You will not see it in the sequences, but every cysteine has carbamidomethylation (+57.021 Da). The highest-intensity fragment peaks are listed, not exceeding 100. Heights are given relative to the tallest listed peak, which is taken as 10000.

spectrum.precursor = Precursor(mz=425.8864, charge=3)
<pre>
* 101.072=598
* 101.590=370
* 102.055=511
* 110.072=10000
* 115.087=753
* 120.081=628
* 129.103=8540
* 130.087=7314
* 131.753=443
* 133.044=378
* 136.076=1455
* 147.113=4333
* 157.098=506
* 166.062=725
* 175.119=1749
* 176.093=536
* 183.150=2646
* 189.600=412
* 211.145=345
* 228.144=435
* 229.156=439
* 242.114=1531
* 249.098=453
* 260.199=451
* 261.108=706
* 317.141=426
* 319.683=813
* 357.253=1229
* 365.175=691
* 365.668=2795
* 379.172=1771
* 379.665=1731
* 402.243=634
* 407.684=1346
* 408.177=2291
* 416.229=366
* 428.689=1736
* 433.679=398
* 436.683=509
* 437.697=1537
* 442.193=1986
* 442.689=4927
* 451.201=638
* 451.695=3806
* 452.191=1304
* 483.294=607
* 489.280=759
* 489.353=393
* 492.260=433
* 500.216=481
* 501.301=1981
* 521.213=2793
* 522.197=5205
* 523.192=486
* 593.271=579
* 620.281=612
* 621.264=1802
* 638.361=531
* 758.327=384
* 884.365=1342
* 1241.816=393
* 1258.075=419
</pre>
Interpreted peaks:
  147.113 y1
  260.199 y2
  357.253 y3
  501.301 y5
  638.361 y6
  319.683 y6^2
  129.103 y1-H2O
  130.087 y1-NH3
  483.294 y5-H2O
  521.213 b5-H2O
  522.197 b5-NH3
  261.108 b5-H2O^2
  620.281 b6-H2O
  621.264 b6-NH3
  758.327 b7-NH3
  379.172 b7-H2O^2
  379.665 b7-NH3^2
  407.684 b8-H2O^2
  408.177 b8-NH3^2
  451.201 b9-H2O^2
  451.695 b9-NH3^2
  500.216 b10-NH3^2
  101.072 a1
  183.150 internal-PL-CO
  211.145 internal-PL
  242.114 internal-GSP
  110.072 imm. H
Match: QGTHDVHGSPLK (prob. 0.90)
Elemental formula: C54H86N18O18
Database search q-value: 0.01
Taxon: Neurospora crassa
Measured neutral mass: 1274.637 Da
Residues the ladder does not order: Q1-V6, G8-S9

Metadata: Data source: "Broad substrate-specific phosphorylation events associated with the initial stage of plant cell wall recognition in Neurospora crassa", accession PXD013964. The origin of the sample is Neurospora crassa. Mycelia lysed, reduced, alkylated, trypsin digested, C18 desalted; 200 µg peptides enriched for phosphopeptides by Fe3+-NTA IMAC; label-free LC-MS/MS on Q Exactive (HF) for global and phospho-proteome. Conditions of this sample: strain: FGSC 2489; genotype: wild type; medium: Vogel's salts, pre-grown on 2% sucrose; treatment: D-xylose; dose: 2 mM; time: 2 minute. Protease: trypsin.